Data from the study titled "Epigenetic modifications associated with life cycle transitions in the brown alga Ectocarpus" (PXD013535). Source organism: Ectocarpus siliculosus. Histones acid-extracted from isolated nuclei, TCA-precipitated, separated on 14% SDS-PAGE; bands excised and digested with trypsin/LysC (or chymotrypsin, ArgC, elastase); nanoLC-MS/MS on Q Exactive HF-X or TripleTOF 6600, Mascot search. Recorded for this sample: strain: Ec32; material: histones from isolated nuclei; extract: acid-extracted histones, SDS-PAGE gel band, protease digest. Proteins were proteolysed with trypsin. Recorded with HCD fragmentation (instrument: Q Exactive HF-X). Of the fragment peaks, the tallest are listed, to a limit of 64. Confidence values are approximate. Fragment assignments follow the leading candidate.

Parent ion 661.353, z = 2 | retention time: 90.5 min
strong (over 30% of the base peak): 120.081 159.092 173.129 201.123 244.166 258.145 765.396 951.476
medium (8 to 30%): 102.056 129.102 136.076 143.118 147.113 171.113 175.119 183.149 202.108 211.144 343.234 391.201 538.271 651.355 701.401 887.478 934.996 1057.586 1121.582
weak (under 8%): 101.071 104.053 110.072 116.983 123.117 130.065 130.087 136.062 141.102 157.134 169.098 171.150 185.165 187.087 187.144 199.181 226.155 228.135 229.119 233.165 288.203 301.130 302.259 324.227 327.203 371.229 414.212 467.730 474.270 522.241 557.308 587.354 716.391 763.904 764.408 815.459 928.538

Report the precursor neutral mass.
Neutral mass: 1320.691 Da; formula: (m/z − 1.00728) × 2.

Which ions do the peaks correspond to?
ion	m/z
y1	147.113
y2	244.166
y3	391.201
y4	538.271
y5	651.355
y6	765.396
y7	951.476
y9	1121.582
b2	201.123
b3	258.145
b4	371.229
b5	557.308
y1-18	129.102
y1-17	130.087
y2-18	226.155
y3-64	327.203
y4-64	474.270
y5-64	587.354
y6-64	701.401
y7-64	887.478
y7-17^2+	467.730
y9-64	1057.586
a2	173.129
a4	343.234
int(LG-28)	143.118
int(LG)	171.113
int(NL)	228.135
int(WN)	301.130
int(LWN)	414.212
int(NLFM(ox))	522.241
imm(M)	104.053
imm(F)	120.081
imm(W)	159.092

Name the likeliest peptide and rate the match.
#1 SLGLWNLFM(ox)PK (prob. 0.99)

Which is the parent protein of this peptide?
Acyl-CoA dehydrogenase (Esi_0223_0017, D7FRX3), residues 54 to 64.

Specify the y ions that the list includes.
y1, y2, y3, y4, y5, y6, y7 and y9.

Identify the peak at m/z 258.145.
The peak at m/z 258.145 is b3: the first 3 residues (SLG), charge 1+.

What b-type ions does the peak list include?
b2, b3, b4 and b5.